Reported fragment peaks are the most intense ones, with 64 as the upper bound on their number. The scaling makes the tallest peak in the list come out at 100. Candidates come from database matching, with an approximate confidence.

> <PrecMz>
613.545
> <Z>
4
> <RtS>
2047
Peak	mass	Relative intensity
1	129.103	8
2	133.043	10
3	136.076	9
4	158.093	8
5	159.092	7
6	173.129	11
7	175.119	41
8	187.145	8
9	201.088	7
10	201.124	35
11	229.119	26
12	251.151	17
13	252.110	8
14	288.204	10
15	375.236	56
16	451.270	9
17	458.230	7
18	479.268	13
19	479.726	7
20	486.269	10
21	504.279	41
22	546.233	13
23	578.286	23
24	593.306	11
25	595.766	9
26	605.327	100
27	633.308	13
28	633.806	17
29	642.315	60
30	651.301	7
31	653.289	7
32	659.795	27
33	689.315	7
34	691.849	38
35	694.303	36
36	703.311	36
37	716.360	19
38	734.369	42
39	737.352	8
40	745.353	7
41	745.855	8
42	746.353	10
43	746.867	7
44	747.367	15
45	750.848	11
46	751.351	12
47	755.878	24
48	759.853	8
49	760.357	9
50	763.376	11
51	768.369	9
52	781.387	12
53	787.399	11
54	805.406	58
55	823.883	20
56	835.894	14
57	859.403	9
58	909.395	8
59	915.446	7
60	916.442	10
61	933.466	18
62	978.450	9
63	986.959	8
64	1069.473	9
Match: not identified

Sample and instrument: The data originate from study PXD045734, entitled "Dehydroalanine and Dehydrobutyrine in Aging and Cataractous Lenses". Taxon: Homo sapiens. Enzymatic digestion was performed using trypsin. Acquisition details: instrument Q Exactive, fragmentation HCD.